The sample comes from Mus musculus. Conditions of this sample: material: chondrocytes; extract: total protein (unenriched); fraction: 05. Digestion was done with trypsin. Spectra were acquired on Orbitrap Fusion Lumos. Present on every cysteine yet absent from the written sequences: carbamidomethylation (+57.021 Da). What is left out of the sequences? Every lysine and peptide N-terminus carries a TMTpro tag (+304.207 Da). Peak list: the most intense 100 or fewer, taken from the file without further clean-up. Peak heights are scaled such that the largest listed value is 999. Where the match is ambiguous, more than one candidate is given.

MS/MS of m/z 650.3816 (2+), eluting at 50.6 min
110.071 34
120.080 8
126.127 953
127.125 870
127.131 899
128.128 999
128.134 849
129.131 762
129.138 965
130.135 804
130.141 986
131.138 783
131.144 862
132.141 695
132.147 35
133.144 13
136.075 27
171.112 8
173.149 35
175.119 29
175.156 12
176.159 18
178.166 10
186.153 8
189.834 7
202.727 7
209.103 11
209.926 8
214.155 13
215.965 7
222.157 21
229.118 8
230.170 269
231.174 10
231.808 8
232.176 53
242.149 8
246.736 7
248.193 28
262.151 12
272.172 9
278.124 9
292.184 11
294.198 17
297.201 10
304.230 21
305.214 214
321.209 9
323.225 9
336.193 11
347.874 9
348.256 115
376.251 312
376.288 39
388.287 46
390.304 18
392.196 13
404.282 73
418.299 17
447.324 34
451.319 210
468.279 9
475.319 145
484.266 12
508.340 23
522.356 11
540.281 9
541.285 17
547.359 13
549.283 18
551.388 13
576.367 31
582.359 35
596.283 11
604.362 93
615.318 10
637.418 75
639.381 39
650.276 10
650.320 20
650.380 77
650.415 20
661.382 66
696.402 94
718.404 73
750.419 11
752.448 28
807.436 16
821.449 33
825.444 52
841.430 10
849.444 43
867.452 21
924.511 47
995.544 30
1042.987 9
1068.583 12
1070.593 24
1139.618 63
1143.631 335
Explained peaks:
mz,ion
126.13,reporter
127.13,reporter
127.13,reporter
128.13,reporter
128.13,reporter
129.13,reporter
129.14,reporter
130.14,reporter
130.14,reporter
131.14,reporter
131.14,reporter
132.14,reporter
132.15,reporter
133.14,reporter
229.12,int(VE)
305.21,whole tag
348.26,a1
376.25,b1
447.32,a2
451.32,y1
475.32,b2
576.37,a3
582.36,y2
604.36,b3
639.38,y3
650.38,prec(2+)
661.38,b4
696.40,y4
718.40,b5
807.44,y5-H2O
821.45,a6
825.44,y5
849.44,b6
924.51,y6
Assignment: AVEGGMK (confident, 99%)
Modified residues: only the fixed ones
Chemical formula: C44[13C]14H100N10[15N]4O16S
Theoretical neutral mass: 1298.7514 Da
Precursor mass error: -2.1 ppm
Intensity explained: 87%
Backbone bonds with an ion: 6 of 6
Protein: CD63 antigen (Cd63, P41731)
Precursor neutral mass: 1298.749 Da
Order not shown by the fragments: none